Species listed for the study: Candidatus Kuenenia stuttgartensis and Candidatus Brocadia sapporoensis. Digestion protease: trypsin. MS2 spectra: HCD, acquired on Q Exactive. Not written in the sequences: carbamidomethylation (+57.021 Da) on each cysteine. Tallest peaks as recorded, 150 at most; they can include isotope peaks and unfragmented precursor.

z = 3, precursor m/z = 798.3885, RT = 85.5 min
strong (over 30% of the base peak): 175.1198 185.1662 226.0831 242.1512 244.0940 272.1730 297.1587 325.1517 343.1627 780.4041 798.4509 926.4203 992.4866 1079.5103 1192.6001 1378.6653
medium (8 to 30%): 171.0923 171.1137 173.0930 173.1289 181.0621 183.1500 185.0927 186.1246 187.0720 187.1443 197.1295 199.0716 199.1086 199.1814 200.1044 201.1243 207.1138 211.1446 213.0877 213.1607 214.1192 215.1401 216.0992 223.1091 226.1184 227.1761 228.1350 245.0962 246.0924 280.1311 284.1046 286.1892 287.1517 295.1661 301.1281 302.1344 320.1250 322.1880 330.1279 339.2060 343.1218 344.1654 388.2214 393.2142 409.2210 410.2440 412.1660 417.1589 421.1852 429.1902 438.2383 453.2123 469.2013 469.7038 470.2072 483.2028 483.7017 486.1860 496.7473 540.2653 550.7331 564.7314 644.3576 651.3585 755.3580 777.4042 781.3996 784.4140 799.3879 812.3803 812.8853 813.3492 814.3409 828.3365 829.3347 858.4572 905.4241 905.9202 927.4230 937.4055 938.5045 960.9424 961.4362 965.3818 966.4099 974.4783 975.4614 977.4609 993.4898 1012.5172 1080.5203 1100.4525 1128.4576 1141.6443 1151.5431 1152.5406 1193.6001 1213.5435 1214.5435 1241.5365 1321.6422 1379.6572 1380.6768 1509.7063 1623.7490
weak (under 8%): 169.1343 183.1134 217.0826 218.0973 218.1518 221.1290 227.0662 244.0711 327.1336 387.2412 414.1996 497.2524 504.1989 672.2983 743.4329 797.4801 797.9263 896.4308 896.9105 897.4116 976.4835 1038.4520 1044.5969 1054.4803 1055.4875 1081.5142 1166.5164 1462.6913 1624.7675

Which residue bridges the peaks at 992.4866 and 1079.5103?
Here the gap is 87.0237, a match for serine (S) with its residue mass of 87.0320.

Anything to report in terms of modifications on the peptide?
Modifications to report: none.

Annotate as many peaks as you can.
175.1198 y1, 322.1880 y2, 409.2210 y3, 651.3585 y5, 780.4041 y6, 992.4866 y8, 496.7473 y8 2+, 1079.5103 y9, 540.2653 y9 2+, 1192.6001 y10, 1321.6422 y11, 1378.6653 y12, 1509.7063 y13, 755.3580 y13 2+, 1623.7490 y14, 812.3803 y14 2+, 905.4241 y15 2+, 244.0940 b2, 343.1627 b3, 974.4783 y8-H2O, 975.4614 y8-NH3, 896.9105 y15-NH3 2+, 960.9424 y16-NH3 2+, 226.0831 b2-H2O, 227.0662 b2-NH3, 325.1517 b3-H2O, 438.2383 b4-H2O, 1054.4803 b9-H2O, 216.0992 a2, 429.1902 int QWN, 245.0962 b2 M+1, 344.1654 b3 M+1, 497.2524 y8 2+ M+1, 812.8853 y14 2+ M+1, 897.4116 y15-NH3 2+ M+1, 905.9202 y15 2+ M+1, 961.4362 y16-NH3 2+ M+1, 993.4898 y8 M+1, 1055.4875 b9-H2O M+1, 1080.5203 y9 M+1, 1081.5142 y9 M+2, 1193.6001 y10 M+1, 1379.6572 y12 M+1

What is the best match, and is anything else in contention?
  ENVIQWNMGELSPDENKSFR [fairly confident, 90%]

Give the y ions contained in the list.
y1, y2, y3, y5, y6, y8, y9, y10, y11, y12, y13, y14 and y15.

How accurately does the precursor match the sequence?
The calculated m/z is 798.3779, so the error is +13.3 ppm.

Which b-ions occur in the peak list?
b2 and b3.